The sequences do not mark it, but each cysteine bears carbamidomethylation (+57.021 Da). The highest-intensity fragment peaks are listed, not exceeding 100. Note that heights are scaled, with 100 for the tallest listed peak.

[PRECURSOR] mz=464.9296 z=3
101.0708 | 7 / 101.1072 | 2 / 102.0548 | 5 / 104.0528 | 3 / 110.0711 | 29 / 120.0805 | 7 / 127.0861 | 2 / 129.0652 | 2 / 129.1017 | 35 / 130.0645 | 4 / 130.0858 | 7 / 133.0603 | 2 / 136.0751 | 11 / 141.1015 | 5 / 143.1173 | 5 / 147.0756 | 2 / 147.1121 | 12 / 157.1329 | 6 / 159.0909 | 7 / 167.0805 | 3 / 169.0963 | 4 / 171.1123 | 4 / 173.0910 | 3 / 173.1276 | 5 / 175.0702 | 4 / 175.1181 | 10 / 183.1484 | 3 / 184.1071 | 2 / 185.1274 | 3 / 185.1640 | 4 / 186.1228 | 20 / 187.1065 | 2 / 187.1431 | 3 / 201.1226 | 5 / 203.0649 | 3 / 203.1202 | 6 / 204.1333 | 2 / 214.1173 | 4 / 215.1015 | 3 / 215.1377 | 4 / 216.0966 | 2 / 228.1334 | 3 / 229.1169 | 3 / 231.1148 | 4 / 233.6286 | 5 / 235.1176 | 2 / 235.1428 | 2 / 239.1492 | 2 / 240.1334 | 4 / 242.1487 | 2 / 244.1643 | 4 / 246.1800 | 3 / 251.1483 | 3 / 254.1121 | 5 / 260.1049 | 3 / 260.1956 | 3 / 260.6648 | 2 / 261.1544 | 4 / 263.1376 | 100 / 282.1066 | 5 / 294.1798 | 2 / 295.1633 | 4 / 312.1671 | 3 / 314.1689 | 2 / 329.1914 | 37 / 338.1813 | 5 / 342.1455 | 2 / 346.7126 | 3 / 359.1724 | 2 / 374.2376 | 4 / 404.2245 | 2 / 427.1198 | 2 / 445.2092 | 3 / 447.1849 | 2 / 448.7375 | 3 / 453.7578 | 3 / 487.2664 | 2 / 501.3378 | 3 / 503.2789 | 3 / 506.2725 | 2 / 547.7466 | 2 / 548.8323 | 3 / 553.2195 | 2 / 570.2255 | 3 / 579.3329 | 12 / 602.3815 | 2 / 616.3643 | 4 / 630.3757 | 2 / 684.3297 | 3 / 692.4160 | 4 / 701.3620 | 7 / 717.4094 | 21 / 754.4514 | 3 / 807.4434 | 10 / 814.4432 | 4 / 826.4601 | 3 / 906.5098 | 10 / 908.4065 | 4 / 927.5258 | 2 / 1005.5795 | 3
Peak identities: {"y1": 175.1181, "y3": 329.1914, "y4++": 233.6286, "y5": 579.3329, "y6": 692.4160, "y6++": 346.7126, "y7": 807.4434, "y7++": 404.2245, "y8": 906.5098, "y8++": 453.7578, "y9": 1005.5795, "b4": 487.2664, "b6": 701.3620, "b7": 814.4432, "b8": 927.5258, "y3-NH3": 312.1671, "b2-H2O": 239.1492, "b2-NH3": 240.1334, "b2-H2O++": 120.0805, "b6-NH3": 684.3297, "a1": 101.1072, "int VVD": 314.1689, "int QMV": 359.1724, "int MVVD": 445.2092, "Q immonium": 101.0708, "M immonium": 104.0528, "H immonium": 110.0711}
Peptide: KQMVVDILHPGR, very strong, 99%
Chemical formula: C61H105N19O16S
Error: -2.7 ppm
Explained intensity: 30%
From protein: 40S ribosomal protein S24 (LOC116302886, A0A6P8IMU6)
Location: 22-33
Precursor neutral mass: 1391.767 Da
Residues the ladder does not order: K1-M3, P10-G11

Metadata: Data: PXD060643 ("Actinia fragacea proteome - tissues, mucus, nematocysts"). Sample organism: Actinia fragacea. Recorded for this sample: extract: SDT buffer protein extract, trypsin digest. Protease for the digest: trypsin. Instrument and fragmentation method: Q Exactive HF, HCD.